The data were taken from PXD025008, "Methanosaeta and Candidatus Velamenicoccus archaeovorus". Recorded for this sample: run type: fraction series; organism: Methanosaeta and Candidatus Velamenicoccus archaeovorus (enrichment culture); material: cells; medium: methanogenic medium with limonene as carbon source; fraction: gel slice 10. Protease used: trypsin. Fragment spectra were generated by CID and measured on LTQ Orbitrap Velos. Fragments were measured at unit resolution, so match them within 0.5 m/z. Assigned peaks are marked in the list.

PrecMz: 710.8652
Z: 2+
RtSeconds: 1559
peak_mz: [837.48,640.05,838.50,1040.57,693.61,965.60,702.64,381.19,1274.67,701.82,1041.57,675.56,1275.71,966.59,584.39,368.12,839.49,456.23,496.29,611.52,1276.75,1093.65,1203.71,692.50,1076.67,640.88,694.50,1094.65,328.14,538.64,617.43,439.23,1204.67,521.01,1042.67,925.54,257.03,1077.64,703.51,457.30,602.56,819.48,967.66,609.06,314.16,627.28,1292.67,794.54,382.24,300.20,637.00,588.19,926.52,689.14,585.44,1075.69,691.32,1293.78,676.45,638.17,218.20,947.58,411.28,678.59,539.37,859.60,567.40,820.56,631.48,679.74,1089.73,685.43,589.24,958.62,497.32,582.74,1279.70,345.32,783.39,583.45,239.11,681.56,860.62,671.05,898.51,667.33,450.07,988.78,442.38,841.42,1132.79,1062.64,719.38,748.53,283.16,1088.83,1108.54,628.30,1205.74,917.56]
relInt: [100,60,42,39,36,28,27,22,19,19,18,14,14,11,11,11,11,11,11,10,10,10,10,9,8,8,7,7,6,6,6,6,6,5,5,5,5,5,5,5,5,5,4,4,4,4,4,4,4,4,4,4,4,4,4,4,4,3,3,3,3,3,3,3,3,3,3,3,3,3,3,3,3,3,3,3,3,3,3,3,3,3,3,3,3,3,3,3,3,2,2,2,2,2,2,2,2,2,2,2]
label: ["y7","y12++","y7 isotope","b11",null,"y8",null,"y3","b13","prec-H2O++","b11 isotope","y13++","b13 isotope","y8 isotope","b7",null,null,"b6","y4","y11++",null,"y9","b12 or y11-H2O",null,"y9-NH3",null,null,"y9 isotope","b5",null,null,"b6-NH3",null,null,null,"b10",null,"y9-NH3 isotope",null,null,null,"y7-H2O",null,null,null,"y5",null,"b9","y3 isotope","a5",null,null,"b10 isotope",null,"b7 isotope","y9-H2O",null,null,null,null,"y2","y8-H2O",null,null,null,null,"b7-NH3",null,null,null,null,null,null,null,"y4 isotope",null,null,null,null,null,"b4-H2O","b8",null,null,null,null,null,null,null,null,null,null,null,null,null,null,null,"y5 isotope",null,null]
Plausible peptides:
1. AAGGAQKPLMDYAK (0.99)
Molecular formula: C62H101N17O19S; Calculated monoisotopic mass: 1419.7180 Da; Mass error: -1.5 ppm; Neutral mass: 1419.716 Da; Residues whose order the peaks leave open: G4-A5